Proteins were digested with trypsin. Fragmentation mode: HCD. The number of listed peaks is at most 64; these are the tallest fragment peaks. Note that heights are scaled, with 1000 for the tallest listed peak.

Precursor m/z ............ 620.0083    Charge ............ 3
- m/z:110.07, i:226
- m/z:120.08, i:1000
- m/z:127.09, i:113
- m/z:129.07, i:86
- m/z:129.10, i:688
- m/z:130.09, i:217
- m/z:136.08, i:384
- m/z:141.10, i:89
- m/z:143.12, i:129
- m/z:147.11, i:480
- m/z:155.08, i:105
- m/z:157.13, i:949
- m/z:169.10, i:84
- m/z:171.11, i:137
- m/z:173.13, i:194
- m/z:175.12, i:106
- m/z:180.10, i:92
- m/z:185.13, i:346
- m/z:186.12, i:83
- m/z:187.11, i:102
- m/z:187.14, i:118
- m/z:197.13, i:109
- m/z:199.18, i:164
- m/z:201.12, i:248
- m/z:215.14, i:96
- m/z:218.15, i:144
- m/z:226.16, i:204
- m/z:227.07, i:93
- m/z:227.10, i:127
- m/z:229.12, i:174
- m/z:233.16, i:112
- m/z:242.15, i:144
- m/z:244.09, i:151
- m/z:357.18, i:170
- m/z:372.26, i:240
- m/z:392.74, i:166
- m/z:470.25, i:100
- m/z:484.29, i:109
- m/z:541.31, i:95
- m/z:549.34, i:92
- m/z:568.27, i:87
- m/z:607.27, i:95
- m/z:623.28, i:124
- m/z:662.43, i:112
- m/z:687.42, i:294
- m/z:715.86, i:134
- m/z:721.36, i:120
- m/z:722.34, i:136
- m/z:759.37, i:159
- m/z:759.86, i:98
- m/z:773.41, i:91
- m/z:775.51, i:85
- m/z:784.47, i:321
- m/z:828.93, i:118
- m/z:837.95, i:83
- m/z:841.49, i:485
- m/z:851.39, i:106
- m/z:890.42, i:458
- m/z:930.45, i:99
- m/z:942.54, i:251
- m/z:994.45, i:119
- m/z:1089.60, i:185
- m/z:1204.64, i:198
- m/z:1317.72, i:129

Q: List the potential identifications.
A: {"ALQDILDFTGPPAFPKK": 0.99}

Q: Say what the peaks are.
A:
mz,ion
147.11,y1
372.26,y3
687.42,y6
784.47,y7
392.74,y7++
841.49,y8
942.54,y9
1089.60,y10
1204.64,y11
1317.72,y12
773.41,y14++
185.13,b2
541.31,b5
129.10,y1-H2O
130.09,y1-NH3
828.93,y15-NH3++
157.13,a2
127.09,internal-GP-CO
141.10,internal-PA-CO
155.08,internal-GP
169.10,internal-PA
201.12,internal-DI-CO
226.16,internal-PK
229.12,internal-DI
242.15,internal-LQ
244.09,internal-QD
357.18,internal-LQD
120.08,imm. F

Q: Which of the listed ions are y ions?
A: y1, y3, y6, y7, y8, y9, y10, y11, y12 and y14.

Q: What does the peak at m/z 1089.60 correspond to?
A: The peak at m/z 1089.60 belongs to y10, i.e. the last 10 residues (FTGPPAFPKK), charge 1+.